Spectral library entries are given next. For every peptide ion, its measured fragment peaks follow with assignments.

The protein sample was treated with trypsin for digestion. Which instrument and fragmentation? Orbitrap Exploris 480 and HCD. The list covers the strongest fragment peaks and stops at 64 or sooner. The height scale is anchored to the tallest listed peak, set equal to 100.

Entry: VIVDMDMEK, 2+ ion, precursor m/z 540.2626
<pre>
104.054;5 (immonium M)
110.072;9
120.081;29
129.103;25 (y1-H2O)
130.087;6 (y1-NH3)
136.077;6
147.114;9 (y1)
173.130;7
175.121;4
185.166;100 (a2)
201.125;3
207.114;2
213.161;37 (b2)
213.186;3
215.104;4 (int. VD)
218.153;5
240.137;3
244.131;2
247.077;4 (int. DM)
249.125;3
258.145;5 (y2-H2O)
262.153;6
276.157;6 (y2)
288.207;3
319.200;4
332.162;3
353.182;3
356.177;6
357.217;3
362.105;7 (int. DMD)
370.175;5
372.165;2
407.199;15 (y3)
412.721;2
426.714;3
461.170;13 (int. VDMD)
493.144;3 (int. DMDM)
505.232;2
510.760;2
516.215;3
522.227;7 (y4)
574.268;2
589.164;2
592.208;3
622.189;4
653.268;22 (y5)
654.279;4
659.347;3
668.367;6
674.431;6
711.345;3
721.257;2
740.336;3
767.435;9
768.292;33 (y6)
792.356;3
803.477;8
804.436;3
815.428;3
867.148;4
867.364;95 (y7)
880.521;3
929.536;2
980.452;14 (y8)
</pre>
Match confidence: 99%

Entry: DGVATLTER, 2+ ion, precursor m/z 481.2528
<pre>
101.072;2
104.053;1
110.072;2
120.081;5
129.103;10 (int. GV-CO)
130.087;2
136.076;2
143.119;2 (int. VA-CO)
145.062;3 (a2)
145.098;1 (int. AT-CO)
147.114;2
157.098;2 (int. GV)
157.134;2
171.114;2 (int. VA)
173.056;12 (b2)
173.093;2 (int. AT)
175.120;9 (y1)
183.114;1
185.130;1
185.166;3
199.109;6
201.124;2
226.120;4
227.103;5
244.097;2
244.131;10 (a3)
254.116;2 (b3-H2O)
272.125;23 (b3)
288.204;8
304.163;2 (y2)
336.689;3 (y6-H2O^2)
343.163;3 (b4)
386.223;3 (y7-H2O^2)
388.185;2 (y3-NH3)
405.210;13 (y3)
414.737;1 (y8-H2O^2)
426.200;2 (b5-H2O)
432.704;1
463.243;2
472.249;3 (precursor-H2O^2)
474.249;2
487.259;1
501.238;2
518.296;16 (y4)
528.289;2
557.778;2
575.316;2
588.295;1
601.336;2 (y5-H2O)
615.292;2
619.344;40 (y5)
646.355;2
672.371;13 (y6-H2O)
675.329;1
690.381;100 (y6)
732.405;1
733.359;3
734.350;9
776.368;2
789.450;4 (y7)
813.421;1
845.382;2
846.367;1
863.397;9
</pre>
Match confidence: 99%

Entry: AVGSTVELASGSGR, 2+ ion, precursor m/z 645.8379
<pre>
124.511;3
129.103;3
143.119;67 (a2)
145.062;3 (int. GS)
147.114;2
171.078;3
171.114;33 (b2)
175.120;9 (y1)
183.114;2 (int. TV-H2O)
201.123;4 (int. TV)
210.089;3
228.099;8
228.135;14 (b3)
229.118;2 (int. VE)
270.148;6
287.173;3 (a4)
297.157;3 (b4-H2O)
299.173;2
309.158;3
315.169;7 (b4)
319.171;3 (y3)
327.165;8
345.177;3 (int. VGST)
376.196;14 (y4)
380.192;7 (y8-NH3^2)
388.218;3
398.206;9 (b5-H2O)
416.215;4 (b5)
426.238;3
463.152;3
463.229;35 (y5)
479.262;6
479.753;3 (y10-H2O^2)
487.287;3
497.274;5 (b6-H2O)
534.266;52 (y6)
551.781;3 (y12-H2O^2)
592.305;2
601.315;2 (y13-H2O^2)
611.321;5
626.314;2 (b7-H2O)
627.361;5
627.825;3
628.332;3
636.829;5 (precursor-H2O^2)
640.333;2
657.002;3
737.400;3
738.400;4
758.385;8 (y8-H2O)
776.394;100 (y8)
837.477;2
845.502;2
857.436;2
875.462;51 (y9)
958.499;3 (y10-H2O)
976.511;38 (y10)
1027.517;4
1045.518;2
1063.542;15 (y11)
1084.537;6
1102.546;5 (y12-H2O)
1103.568;4
1120.566;82 (y12)
</pre>
Match confidence: 99%

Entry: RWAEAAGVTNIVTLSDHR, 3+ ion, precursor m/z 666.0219
<pre>
129.103;14
136.077;6
143.119;22
171.114;15
175.120;19 (y1)
185.166;8
187.145;10 (int. TL-CO)
200.141;6
201.124;7 (int. VT)
215.141;5 (int. TL)
216.099;14 (int. TN)
240.136;5
270.183;4
312.180;54 (y2)
329.183;6 (int. TNI)
364.690;8 (y6^2)
371.687;10 (b7^2)
414.225;7 (b3)
421.223;13 (b8^2)
462.741;19 (b9-H2O^2)
471.747;21 (b9^2)
514.239;25 (y4)
519.761;8 (b10-H2O^2)
528.766;7 (b10^2)
543.275;6 (b4)
574.810;38
576.311;7
585.310;19 (b11^2)
587.807;10
614.307;8 (b5)
627.325;26 (y5)
631.833;5
660.346;5 (precursor-NH3^3)
685.345;19 (b6)
704.407;5
711.353;5 (y6-NH3)
728.372;100 (y6)
742.367;57 (b7)
761.375;8
774.419;4
799.074;5
809.431;6 (y7-H2O)
810.419;5 (y7-NH3)
813.442;12 (a8)
827.441;86 (y7)
836.414;5
837.434;6
841.436;44 (b8)
851.476;5
911.978;16
922.514;9 (y8-H2O)
924.480;12 (b9-H2O)
940.521;13 (y8)
942.492;19 (b9)
943.479;9
947.484;5
976.010;5
1054.574;12 (y9)
1056.529;62 (b10)
1141.590;12
1142.070;4
1148.608;11
1155.612;8 (y10)
1169.612;12 (b11)
</pre>
Match confidence: 99%